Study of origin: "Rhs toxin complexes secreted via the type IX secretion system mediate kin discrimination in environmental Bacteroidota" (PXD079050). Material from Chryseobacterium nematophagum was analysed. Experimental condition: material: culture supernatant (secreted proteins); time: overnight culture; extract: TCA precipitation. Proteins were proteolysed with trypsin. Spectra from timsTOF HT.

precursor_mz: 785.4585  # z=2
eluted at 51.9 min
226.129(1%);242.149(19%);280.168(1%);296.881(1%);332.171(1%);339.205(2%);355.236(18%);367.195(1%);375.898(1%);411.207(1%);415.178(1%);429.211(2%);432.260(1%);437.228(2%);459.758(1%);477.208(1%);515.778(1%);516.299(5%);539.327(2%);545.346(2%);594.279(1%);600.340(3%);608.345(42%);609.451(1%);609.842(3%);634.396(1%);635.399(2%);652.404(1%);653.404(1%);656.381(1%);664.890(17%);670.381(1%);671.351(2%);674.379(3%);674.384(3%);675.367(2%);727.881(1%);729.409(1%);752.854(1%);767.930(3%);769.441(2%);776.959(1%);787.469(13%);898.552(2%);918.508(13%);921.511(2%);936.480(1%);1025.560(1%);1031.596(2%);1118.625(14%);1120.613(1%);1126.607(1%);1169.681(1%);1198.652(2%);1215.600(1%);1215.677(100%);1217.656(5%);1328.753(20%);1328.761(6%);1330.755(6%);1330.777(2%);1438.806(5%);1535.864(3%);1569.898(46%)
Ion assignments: y3 432.26 | y4 545.35 | y5 674.38 | y6 787.47 | y7 918.51 | y7 2+ 459.76 | y8 1031.60 | y8 2+ 516.30 | y9 1118.63 | y10 1215.68 | y10 2+ 608.35 | y11 1328.76 | y11 2+ 664.89 | b2 242.15 | b3 355.24 | b5 539.33 | b6 652.40 | b9 1025.56 | y5-H2O 656.38 | y10-NH3 1198.65 | y12-H2O 1438.81 | b6-H2O 634.40 | precursor 1569.90 | int(QIP) 339.21
Match: IQIPSIMLELEKR - 0.99
Mods: none
Monoisotopic mass: 1568.8960 Da
Precursor mass error: +4.1 ppm
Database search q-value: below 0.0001
Protein: Phosphoribosylformylglycinamidine cyclo-ligase (purM, A0A3M7LAH2)
Position in protein: 264-276
Organism: Chryseobacterium nematophagum
Order taken from the database: I1-Q2, E11-R13